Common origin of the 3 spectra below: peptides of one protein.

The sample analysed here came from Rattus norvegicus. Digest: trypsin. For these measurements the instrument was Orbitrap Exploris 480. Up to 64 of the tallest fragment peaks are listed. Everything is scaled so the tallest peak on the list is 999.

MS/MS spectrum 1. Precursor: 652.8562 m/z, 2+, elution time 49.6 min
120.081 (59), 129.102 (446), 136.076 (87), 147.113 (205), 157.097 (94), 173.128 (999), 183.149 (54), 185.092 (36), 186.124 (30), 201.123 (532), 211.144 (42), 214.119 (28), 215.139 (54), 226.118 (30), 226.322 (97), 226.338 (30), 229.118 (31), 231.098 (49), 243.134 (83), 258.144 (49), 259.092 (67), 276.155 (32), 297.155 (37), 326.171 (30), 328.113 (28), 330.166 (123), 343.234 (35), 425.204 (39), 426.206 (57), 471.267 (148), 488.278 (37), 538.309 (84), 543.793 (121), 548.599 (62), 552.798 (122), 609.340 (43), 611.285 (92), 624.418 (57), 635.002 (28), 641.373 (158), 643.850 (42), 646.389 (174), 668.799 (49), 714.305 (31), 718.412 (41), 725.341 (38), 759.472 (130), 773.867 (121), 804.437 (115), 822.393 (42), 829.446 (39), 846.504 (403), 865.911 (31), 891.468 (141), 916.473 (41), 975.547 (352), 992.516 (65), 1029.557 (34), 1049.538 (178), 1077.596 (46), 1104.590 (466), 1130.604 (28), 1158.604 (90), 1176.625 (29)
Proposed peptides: {"SLEESITRLEK": "99%"}
Marked peaks: [(129.102, "y1-H2O"), (147.113, "y1"), (173.128, "a2"), (201.123, "b2"), (215.139, "internal IT"), (231.098, "internal EE-CO"), (243.134, "internal LE"), (258.144, "y2-H2O"), (259.092, "internal EE"), (276.155, "y2"), (330.166, "b3"), (488.278, "y8^2"), (543.793, "y9-H2O^2"), (552.798, "y9^2"), (609.340, "y10^2"), (643.850, "precursor-H2O^2"), (646.389, "y5"), (759.472, "y6"), (846.504, "y7"), (916.473, "b8"), (975.547, "y8"), (1029.557, "b9"), (1104.590, "y9"), (1130.604, "a10"), (1158.604, "b10")]

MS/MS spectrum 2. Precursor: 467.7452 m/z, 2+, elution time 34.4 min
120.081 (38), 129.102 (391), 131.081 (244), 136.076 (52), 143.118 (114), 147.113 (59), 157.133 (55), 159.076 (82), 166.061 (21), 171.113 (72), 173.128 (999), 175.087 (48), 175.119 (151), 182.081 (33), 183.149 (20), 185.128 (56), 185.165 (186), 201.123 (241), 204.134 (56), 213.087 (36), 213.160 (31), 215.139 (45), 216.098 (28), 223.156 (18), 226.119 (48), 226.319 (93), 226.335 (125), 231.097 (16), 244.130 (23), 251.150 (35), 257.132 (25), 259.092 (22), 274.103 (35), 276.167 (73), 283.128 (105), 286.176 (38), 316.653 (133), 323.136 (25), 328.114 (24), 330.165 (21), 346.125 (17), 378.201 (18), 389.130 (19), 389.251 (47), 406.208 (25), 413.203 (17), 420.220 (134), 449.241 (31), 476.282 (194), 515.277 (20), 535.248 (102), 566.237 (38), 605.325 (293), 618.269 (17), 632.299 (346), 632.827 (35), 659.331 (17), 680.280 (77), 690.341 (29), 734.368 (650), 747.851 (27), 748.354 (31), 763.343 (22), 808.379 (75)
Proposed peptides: {"SLEESITR": "99%"}
Marked peaks: [(173.128, "a2"), (175.119, "y1"), (201.123, "b2"), (215.139, "internal IT"), (231.097, "internal EE-CO"), (259.092, "internal EE"), (276.167, "y2"), (328.114, "internal EES-H2O"), (330.165, "b3"), (346.125, "internal EES"), (389.251, "y3"), (476.282, "y4"), (605.325, "y5"), (659.331, "b6"), (734.368, "y6")]

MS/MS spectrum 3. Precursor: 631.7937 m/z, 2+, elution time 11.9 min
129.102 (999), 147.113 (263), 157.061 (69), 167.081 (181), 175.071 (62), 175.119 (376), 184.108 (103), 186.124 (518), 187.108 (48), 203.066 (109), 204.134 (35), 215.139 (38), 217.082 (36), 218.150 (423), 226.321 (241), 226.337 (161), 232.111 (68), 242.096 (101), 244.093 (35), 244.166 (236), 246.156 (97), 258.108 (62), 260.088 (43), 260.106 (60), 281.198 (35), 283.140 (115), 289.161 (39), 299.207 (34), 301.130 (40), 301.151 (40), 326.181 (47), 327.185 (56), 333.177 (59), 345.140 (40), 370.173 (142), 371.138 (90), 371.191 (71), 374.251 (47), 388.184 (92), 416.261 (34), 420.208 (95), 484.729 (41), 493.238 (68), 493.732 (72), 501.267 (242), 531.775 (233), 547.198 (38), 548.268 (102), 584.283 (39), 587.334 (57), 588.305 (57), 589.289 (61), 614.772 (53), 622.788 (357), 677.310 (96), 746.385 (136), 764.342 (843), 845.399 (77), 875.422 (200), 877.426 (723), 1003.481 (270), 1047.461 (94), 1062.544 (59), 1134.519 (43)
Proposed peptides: {"QMQEDEQKAR": "99%"}
Marked peaks: [(175.119, "y1"), (232.111, "a2"), (242.096, "b2-H2O"), (246.156, "y2"), (260.106, "b2"), (371.138, "b3-NH3"), (374.251, "y3"), (493.238, "y8-H2O^2"), (493.732, "y8-NH3^2"), (622.788, "precursor-H2O^2"), (746.385, "y6"), (875.422, "y7"), (1003.481, "y8"), (1134.519, "y9")]

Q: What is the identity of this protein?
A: Paralemmin-1 (Palm, Q920Q0).

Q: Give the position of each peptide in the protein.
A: QMQEDEQKAR (73-82), SLEESITR (83-90), SLEESITRLEK (83-93).

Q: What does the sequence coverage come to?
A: In residues: 21 of 383, or 5%.